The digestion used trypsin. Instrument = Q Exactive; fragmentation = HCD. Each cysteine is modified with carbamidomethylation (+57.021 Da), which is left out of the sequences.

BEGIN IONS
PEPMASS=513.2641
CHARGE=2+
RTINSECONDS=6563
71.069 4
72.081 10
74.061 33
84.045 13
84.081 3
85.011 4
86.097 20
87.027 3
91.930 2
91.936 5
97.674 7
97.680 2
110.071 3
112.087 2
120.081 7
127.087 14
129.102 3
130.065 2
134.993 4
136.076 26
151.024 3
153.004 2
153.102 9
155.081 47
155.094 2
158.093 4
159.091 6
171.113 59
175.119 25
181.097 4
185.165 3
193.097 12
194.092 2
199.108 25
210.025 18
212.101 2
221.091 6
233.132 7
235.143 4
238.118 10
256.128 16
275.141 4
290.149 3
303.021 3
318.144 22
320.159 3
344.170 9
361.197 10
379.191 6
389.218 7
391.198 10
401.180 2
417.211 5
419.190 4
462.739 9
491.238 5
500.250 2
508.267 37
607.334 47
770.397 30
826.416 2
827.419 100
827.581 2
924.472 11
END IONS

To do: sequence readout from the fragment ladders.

Precursor (2+) at m/z 513.2641: neutral mass 1024.514 Da.

y ions: C-terminus first, starting mass water plus a proton (19.018):
y1 175.119: +156.101 = R
y2 361.197: +186.078 = W
y3 508.267: +147.070 = F
y4 607.334: +99.067 = V
y5 770.397: +163.063 = Y
y6 827.419: +57.022 = G
y7 924.472: +97.053 = P
What is left from the last y ion to MH+: 101.05 = T

From the N-terminus, the b series, with one proton (1.007) as its origin:
b2 199.108: +198.101 = possibly P + T
b3 256.128: +57.020 = G
b4 419.190: +163.062 = Y

Assigned peptide TPGYVFWR, theoretical mass 1024.513 Da.

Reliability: 99%
Ions assigned: immonium V at 72.081; a(1) at 74.061; immonium R-NH3 at 112.087; immonium F at 120.081; int(PG-CO) at 127.087; immonium Y at 136.076; int(PG) at 155.081; y(1)-NH3 at 158.093; immonium W at 159.091; a(2) at 171.113; y(1) at 175.119; b(2)-H2O at 181.097; int(GY-CO) at 193.097; b(2) at 199.108; int(GY) at 221.091; b(3)-H2O at 238.118; b(3) at 256.128; int(PGY) at 318.144; int(GYV) at 320.159; y(2)-NH3 at 344.170; y(2) at 361.197; a(4) at 391.198; b(4)-H2O at 401.180; int(PGYV) at 417.211; b(4) at 419.190; y(7)++ at 462.739; y(3)-NH3 at 491.238; b(5)-H2O at 500.250; y(3) at 508.267; y(4) at 607.334; y(5) at 770.397; y(6) at 827.419; y(7) at 924.472